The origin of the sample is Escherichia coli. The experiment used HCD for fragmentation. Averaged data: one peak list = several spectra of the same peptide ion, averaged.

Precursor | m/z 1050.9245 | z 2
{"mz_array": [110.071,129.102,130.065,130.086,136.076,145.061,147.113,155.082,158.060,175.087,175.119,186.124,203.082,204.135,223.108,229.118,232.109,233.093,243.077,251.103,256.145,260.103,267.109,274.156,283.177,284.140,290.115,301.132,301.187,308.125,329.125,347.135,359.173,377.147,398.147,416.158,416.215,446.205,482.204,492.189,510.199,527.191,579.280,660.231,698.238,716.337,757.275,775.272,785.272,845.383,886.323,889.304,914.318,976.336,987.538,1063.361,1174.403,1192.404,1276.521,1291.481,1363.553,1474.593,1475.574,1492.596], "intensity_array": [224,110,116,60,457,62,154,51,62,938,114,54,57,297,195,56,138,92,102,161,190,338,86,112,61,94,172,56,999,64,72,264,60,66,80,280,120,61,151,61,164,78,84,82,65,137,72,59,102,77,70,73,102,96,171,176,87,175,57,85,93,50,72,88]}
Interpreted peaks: 301.19 (y3); 136.08 (imm. Y); 260.10 (int(GW(+15.99))); 204.14 (y2); 416.16 (int(HYD)); 347.14 (int(SGW(+15.99))); 110.07 (imm. H); 223.11 (a2); 290.12 (b3-H2O); 510.20 (b4); 251.10 (b2); 147.11 (y1); 482.20 (a4); 232.11 (int(GW(+15.99)-CO)); 716.34 (y6); 416.22 (y4); 129.10 (y1-H2O); 1363.55 (y12); 233.09 (b2-H2O); 1492.60 (y13); 267.11 (int(EH)); 579.28 (y5); 845.38 (y7); 329.13 (int(SGW(+15.99)-H2O)); 308.13 (b3); 145.06 (int(SG)); 446.21 (int(SGW(+15.99)V)); 492.19 (b4-H2O); 283.18 (y3-H2O); 130.09 (y1-NH3); 359.17 (int(GW(+15.99)V)); 1276.52 (y11); 301.13 (int(HY)); 229.12 (int(VE)); 186.12 (y2-H2O); 155.08 (int(PG))
Rank 1: YSGW(+15.99)VESSDNDEHYDPGK
Confidence: very high, 99%
Alternatives: nothing close
Modifications: oxidation on W4 | Chemical formula: C90H121N23O36 | Calculated mass: 2099.8345 Da | Intensity explained: 61% | Bonds covered: 13 of 17 | Protein's organism: Escherichia coli | Residues whose order the peaks leave open: Y1-S2, S8-D11